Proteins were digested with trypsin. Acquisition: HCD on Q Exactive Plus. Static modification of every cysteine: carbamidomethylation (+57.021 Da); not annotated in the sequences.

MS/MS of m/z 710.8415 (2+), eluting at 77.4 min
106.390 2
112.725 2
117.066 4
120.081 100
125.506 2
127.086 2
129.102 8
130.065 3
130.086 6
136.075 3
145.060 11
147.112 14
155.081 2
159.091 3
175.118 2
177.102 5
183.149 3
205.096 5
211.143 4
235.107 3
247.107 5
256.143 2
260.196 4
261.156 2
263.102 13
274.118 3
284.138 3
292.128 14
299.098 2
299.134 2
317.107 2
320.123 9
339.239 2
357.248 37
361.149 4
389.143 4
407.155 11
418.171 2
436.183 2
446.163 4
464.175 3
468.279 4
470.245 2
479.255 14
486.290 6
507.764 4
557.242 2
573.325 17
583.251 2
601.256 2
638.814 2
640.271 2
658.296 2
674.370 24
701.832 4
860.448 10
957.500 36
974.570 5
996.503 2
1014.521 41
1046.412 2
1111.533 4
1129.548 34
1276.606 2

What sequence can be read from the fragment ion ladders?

From precursor m/z 710.8415 and charge 2+, the neutral mass comes to 1419.668 Da.

The y ions, taken from the C-terminus, build up from water plus a proton (19.018):
y1 147.112: +128.094 = K
y2 260.196: +113.084 = L/I
y3 357.248: +97.052 = P
y4 486.290: +129.042 = E
y5 573.325: +87.035 = S
y6 674.370: +101.045 = T
y7 860.448: +186.078 = W
y8 957.500: +97.052 = P
y9 1014.521: +57.021 = G
y10 1129.548: +115.027 = D
y11 1276.606: +147.058 = F
Remainder from the last y ion to MH+: 144.07 = a gap that could be G + S

The b ladder begins at 1.007 (a proton) and is read from the N-terminus:
b2 145.060: +144.053 = a gap that could be G + S
b3 292.128: +147.068 = F
b4 407.155: +115.027 = D
b5 464.175: +57.020 = G

Result: {144.053}FDGPWTSEPLK, incomplete where a mass is shown. Read L as L or I.

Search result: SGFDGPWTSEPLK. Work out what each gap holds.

- SG: calculated 144.053, observed 144.053
Calculated mass 1419.667 Da; observed 1419.668 Da.

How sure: 0.99
Peaks accounted for:
mz,ion
147.11,y1
260.20,y2
357.25,y3
486.29,y4
573.33,y5
674.37,y6
860.45,y7
957.50,y8
479.26,y8²⁺
1014.52,y9
507.76,y9²⁺
1129.55,y10
1276.61,y11
638.81,y11²⁺
145.06,b2
292.13,b3
407.16,b4
464.18,b5
129.10,y1-H2O
130.09,y1-NH3
339.24,y3-H2O
468.28,y4-H2O
470.25,y8-H2O²⁺
996.50,y9-H2O
1111.53,y10-H2O
274.12,b3-H2O
389.14,b4-H2O
446.16,b5-H2O
1046.41,b10-H2O
117.07,a2
436.18,a5
701.83,prec-H2O²⁺
127.09,GP-CO internal
155.08,GP internal
177.10,GF-CO internal
183.15,PL-CO internal
205.10,GF internal
211.14,PL internal
235.11,FD-CO internal
256.14,PW-CO internal
263.10,FD internal
284.14,PW internal
320.12,GFD internal
601.26,PWTSE internal
120.08,Imm-F
159.09,Imm-W